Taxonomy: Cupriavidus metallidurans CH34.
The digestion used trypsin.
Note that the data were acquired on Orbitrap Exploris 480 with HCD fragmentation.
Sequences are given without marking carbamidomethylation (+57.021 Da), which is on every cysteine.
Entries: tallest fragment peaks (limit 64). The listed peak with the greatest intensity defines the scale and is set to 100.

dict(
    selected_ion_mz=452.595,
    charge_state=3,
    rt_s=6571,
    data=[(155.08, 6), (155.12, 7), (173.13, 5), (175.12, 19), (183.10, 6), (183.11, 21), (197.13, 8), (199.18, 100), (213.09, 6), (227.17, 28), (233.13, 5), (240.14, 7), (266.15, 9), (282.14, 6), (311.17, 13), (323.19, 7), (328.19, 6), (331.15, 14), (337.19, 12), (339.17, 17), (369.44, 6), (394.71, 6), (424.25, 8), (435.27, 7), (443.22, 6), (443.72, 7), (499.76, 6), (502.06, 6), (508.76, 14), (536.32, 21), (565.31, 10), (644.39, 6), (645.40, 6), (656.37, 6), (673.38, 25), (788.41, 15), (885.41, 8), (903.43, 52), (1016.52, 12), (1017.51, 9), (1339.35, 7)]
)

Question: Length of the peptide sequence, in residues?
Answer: It contains 11 residues.

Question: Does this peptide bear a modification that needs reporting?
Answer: None to report.

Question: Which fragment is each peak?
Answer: 175.12 (y1 +R), 435.27 (y3 +LF), 536.32 (y4 +T), 673.38 (y5 +H), 337.19 (y5++), 788.41 (y6 +D), 394.71 (y6++), 903.43 (y7 +D), 1016.52 (y8 +I), 508.76 (y8++), 565.31 (y9++ +L), 227.17 (b2 +LL), 328.19 (y5-H2O++), 885.41 (y7-H2O), 443.22 (y7-H2O++), 499.76 (y8-H2O++), 199.18 (a2), 443.72 (y7-H2O++ 13C)

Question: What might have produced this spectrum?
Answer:
1. LLLIDDHTLFR (90%)
2. ILLIDDHTLFR (10%)

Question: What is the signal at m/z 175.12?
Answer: m/z 175.12 is labelled y1, which refers to the last residue (R), charge 1+.

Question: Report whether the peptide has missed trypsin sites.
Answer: Missed cleavages: none.